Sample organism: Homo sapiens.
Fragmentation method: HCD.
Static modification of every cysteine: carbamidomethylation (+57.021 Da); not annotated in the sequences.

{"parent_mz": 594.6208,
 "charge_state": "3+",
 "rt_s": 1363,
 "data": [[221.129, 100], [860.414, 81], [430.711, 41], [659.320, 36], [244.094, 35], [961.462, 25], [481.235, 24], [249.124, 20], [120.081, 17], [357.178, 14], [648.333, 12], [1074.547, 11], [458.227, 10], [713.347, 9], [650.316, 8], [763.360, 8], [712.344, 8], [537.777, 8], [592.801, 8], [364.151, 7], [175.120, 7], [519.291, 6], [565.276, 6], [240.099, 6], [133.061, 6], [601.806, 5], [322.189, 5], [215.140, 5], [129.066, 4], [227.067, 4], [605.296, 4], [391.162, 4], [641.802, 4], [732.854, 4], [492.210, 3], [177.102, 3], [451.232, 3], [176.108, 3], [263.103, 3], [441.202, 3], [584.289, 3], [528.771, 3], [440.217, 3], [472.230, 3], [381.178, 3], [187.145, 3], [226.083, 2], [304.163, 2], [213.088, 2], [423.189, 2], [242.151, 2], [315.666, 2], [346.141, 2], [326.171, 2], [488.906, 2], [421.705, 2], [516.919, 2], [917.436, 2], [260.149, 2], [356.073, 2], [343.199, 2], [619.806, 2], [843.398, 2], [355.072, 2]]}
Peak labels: 175.120 y1, 304.163 y2, 519.291 y4, 260.149 y4 2+, 648.333 y5, 763.360 y6, 860.414 y7, 430.711 y7 2+, 961.462 y8, 481.235 y8 2+, 1074.547 y9, 537.777 y9 2+, 601.806 y10 2+, 659.320 y11 2+, 732.854 y12 2+, 488.906 y12 3+, 315.666 y5-H2O 2+, 421.705 y7-H2O 2+, 472.230 y8-H2O 2+, 528.771 y9-H2O 2+, 592.801 y10-H2O 2+, 650.316 y11-H2O 2+, 187.145 internal LT-CO, 213.088 internal PD, 215.140 internal LT, 221.129 internal TF-CO, 242.151 internal QL, 244.094 internal DQ, 249.124 internal TF, 263.103 internal FD, 343.199 internal QLT, 346.141 internal TFD-H2O, 357.178 internal DQL, 364.151 internal TFD, 391.162 internal FDQ, 458.227 internal DQLT, 492.210 internal TFDQ, 120.081 F immonium
Candidates, best first:
- SKTFDQLTPDESKER isolated at M+1, probability 90%
Formula: C75H121N21O29; Matched intensity: 85%; Protein match: Reticulocalbin-1 (RCN1, Q15293); Residues: 69-83; Taxon: Homo sapiens; Observed mass: 1780.841 Da (M+1 peak); Residues whose order the peaks leave open: S1-T3, S12-K13